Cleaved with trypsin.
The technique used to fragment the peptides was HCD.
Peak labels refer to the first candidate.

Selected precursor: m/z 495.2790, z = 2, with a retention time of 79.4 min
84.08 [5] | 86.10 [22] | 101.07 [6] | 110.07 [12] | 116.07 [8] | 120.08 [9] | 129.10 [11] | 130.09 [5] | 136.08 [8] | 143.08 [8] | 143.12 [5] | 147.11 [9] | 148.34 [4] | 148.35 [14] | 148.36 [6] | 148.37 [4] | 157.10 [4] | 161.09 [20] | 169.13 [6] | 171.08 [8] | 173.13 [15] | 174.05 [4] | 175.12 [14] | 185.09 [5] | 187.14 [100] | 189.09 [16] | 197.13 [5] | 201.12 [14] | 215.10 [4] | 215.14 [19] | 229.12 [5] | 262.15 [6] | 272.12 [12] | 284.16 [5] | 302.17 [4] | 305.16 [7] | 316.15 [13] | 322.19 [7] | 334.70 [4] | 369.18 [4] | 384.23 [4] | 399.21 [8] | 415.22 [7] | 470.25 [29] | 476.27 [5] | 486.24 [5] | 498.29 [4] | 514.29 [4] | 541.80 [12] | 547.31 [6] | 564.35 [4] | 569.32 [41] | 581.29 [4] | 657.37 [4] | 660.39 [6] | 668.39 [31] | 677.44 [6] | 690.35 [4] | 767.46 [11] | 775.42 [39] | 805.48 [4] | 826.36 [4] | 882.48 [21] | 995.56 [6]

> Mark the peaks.
147.11 → y1+
476.27 → y4+
547.31 → y5+
660.39 → y6+
775.42 → y7+
215.14 → b2+
514.29 → b5+
129.10 → y1-H2O+
130.09 → y1-NH3+
322.19 → y6-NH3++
197.13 → b2-H2O+
187.14 → a2+
302.17 → a3+
84.08 → imm(K-NH3)
86.10 → imm(L/I)

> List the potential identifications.
- TIDLASIEK (99%)
Likely interfering peptide: TSTISLDVVVAHSR (3+), giving y1+ 175.12, b2+ 189.09, y2+ 262.15, y3+ 399.21, y4+ 470.25, y5+ 569.32, y6+ 668.39, y7+ 767.46, y8+ 882.48, y9+ 995.56